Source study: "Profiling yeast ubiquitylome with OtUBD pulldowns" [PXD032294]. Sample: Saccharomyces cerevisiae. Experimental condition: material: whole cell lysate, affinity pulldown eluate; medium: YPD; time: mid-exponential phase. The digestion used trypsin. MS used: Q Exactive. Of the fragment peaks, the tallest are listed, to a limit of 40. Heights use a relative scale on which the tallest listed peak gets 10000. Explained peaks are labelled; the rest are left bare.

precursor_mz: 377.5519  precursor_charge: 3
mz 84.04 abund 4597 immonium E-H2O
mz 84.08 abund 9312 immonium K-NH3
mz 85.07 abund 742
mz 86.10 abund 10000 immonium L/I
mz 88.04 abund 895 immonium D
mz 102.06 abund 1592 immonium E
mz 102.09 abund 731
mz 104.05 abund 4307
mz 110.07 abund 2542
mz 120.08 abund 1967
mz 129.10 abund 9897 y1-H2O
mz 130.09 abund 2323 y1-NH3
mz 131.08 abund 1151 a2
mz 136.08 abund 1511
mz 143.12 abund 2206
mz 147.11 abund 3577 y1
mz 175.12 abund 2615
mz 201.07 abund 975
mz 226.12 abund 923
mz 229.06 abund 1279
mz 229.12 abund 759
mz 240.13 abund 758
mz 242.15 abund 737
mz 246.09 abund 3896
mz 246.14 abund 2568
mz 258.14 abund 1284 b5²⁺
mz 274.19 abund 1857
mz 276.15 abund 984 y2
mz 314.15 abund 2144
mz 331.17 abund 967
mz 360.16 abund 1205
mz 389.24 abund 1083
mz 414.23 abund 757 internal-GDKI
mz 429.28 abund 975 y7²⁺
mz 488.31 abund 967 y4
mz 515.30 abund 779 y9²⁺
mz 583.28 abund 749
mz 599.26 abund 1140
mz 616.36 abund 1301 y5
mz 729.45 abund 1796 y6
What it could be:
1. TGDKIQVLEK 0.99
Modifications: none; Elemental formula: C49H87N13O17; Mass error: -0.4 ppm; Backbone bonds with an ion: 7 of 9; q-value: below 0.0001; Source protein: LAS seventeen-binding protein 1 (LSB1, P53281); Position in protein: 76-85; Species: Saccharomyces cerevisiae; Residues whose order the peaks leave open: G2-D3, V7-L8